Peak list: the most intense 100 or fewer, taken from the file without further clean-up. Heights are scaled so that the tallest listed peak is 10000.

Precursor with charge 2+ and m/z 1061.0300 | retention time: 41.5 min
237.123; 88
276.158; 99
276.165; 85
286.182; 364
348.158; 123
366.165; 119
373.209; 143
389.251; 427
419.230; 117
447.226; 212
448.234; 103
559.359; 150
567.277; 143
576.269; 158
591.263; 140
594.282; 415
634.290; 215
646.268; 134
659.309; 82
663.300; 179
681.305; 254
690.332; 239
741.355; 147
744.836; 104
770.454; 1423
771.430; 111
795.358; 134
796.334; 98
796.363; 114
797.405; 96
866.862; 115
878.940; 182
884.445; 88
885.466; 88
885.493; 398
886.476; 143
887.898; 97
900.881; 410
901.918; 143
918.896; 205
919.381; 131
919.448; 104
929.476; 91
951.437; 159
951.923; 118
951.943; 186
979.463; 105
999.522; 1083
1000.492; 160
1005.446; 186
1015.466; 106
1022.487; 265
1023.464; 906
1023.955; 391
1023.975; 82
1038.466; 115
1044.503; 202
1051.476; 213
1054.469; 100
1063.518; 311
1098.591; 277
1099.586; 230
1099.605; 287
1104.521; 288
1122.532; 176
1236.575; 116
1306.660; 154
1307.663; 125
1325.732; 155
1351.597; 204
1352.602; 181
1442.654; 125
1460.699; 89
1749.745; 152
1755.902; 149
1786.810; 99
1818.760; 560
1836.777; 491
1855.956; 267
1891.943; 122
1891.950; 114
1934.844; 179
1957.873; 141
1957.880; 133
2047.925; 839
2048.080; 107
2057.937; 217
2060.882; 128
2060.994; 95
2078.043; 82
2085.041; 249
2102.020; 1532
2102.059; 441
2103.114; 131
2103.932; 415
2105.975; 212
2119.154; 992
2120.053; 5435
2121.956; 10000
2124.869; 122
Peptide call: TYTVESN[Deamidated]NLVNDPNGLITR - toss-up; or TYTVESNN[Deamidated]LVNDPNGLITR - long shot
Annotation under the best match: a2 (237.123), y2 (276.165), b3-H2O (348.158), b3 (366.165), y3 (389.251), b4-H2O (447.226), y5 (559.359), b5-H2O (576.269), b5 (594.282), b6-H2O (663.300), b6 (681.305), y7 (770.454), b7 (796.334), y8 (885.493), y9 (999.522), b9-H2O (1005.446), b9 (1023.464), y10 (1098.591), y10 13C (1099.586), b10-H2O (1104.521), b10 (1122.532), b11 (1236.575), y12 (1325.732), b12 (1351.597), b12 13C (1352.602), y16 (1755.902)

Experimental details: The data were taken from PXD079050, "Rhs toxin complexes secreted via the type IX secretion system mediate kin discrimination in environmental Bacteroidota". Organism: Chryseobacterium nematophagum. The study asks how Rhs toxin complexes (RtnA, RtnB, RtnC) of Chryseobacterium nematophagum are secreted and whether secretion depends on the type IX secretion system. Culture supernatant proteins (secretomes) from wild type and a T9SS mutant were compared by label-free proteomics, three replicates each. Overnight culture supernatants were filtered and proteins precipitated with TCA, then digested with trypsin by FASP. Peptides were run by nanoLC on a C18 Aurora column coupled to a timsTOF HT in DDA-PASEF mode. Sample details: material: culture supernatant (secreted proteins); genotype: wild type; time: overnight culture; extract: TCA precipitation. enzyme=trypsin. Instrument for these spectra: timsTOF HT.